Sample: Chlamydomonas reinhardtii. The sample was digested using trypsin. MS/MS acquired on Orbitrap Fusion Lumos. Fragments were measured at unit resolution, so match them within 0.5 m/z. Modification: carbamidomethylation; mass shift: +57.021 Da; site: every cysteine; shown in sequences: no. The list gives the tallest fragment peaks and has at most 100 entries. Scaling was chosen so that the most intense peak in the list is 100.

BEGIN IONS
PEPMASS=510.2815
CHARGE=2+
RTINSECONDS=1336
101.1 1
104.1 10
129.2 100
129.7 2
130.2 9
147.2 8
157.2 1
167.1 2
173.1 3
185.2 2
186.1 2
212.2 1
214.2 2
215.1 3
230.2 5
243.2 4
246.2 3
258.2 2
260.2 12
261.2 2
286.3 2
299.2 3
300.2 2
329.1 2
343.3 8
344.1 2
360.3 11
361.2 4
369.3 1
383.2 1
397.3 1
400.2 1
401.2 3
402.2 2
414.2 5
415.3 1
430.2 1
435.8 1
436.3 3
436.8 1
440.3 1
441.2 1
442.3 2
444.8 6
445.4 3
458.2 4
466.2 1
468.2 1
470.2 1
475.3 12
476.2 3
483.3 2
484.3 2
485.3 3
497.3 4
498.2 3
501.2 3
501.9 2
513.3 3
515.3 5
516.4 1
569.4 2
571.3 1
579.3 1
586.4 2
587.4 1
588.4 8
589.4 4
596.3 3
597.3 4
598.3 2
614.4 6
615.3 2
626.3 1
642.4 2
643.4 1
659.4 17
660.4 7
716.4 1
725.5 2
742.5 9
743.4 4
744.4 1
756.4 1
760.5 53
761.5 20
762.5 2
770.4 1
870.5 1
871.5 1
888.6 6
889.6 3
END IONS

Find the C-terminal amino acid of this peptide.
K (lysine).

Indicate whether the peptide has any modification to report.
No modification to report.

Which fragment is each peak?
y_1-H2O at 129.2, y_1 at 147.2, b_2-NH3 at 243.2, y_2 at 246.2, b_2 at 260.2, y_3 at 360.3, b_3 at 361.2, b_4-H2O at 414.2, y_8++ at 444.8, y_4-NH3 at 458.2, y_4 at 475.3, y_4 M+1 at 476.2, y_5 at 588.4, y_5 M+1 at 589.4, y_6 at 659.4, b_6 at 660.4, y_7-H2O at 742.5, y_7 at 760.5, y_7 M+1 at 761.5, y_8 at 888.6, y_8 M+1 at 889.6

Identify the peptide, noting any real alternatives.
MKTAIDNVK (prob. 99%)

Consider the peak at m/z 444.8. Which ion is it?
The annotation at m/z 444.8 is y_8++, which stands for the last 8 residues (KTAIDNVK), charge 2+.